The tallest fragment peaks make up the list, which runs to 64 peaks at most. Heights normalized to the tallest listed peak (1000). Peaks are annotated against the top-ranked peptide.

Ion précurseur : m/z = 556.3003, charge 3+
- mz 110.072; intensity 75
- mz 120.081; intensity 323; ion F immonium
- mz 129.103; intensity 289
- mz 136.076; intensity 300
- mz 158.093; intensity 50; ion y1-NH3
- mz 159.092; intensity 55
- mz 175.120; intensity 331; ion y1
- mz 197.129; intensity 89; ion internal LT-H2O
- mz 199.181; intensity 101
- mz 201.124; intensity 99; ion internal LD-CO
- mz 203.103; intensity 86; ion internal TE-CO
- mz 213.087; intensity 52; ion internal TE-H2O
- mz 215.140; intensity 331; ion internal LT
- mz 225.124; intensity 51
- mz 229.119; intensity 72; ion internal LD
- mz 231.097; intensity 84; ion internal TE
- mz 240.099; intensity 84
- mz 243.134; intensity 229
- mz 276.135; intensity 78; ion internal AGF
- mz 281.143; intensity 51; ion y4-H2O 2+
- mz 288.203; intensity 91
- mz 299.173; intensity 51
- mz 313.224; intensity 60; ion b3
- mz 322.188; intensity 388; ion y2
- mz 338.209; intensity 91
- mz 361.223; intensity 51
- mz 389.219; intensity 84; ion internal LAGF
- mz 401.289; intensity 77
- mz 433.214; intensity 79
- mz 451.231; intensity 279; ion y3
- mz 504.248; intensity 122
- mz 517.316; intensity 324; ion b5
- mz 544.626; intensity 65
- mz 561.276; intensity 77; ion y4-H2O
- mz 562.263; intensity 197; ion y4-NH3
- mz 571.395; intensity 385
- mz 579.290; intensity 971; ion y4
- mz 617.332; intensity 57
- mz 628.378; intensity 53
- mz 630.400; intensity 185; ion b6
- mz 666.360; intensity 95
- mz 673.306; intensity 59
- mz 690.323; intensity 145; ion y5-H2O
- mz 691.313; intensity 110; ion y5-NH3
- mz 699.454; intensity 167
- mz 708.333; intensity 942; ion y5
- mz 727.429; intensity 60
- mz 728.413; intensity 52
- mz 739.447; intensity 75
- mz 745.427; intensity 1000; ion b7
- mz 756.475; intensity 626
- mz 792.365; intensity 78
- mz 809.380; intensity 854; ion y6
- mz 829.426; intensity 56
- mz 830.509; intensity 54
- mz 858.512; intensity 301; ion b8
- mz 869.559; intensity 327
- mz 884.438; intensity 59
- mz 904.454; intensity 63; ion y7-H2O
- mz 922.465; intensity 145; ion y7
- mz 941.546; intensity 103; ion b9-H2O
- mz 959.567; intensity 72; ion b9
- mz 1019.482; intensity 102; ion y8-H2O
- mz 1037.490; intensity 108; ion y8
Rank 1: KLAGFLDLTEQEFR
Probability correct: 0.99
Modified residues: none
Chemical formula: C76H119N19O23
Calculated monoisotopic mass: 1665.8726 Da
Explained intensity: 67%
Bond coverage: 10 of 13
Protein: Eukaryotic translation initiation factor 3 subunit L (EIF3L, Q9Y262)
Protein's organism: Homo sapiens
Observed mass: 1665.879 Da
Order not fixed by the main ion series: K1-A3, G4-F5
Likely also present: ELLGQGLLLR [z=2] - 243.13 b2, 288.20 y2, 401.29 y3, 571.40 y5, 699.45 y6, 756.48 y7, 869.56 y8

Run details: The analysed material came from Homo sapiens. Fragment ions were generated by HCD.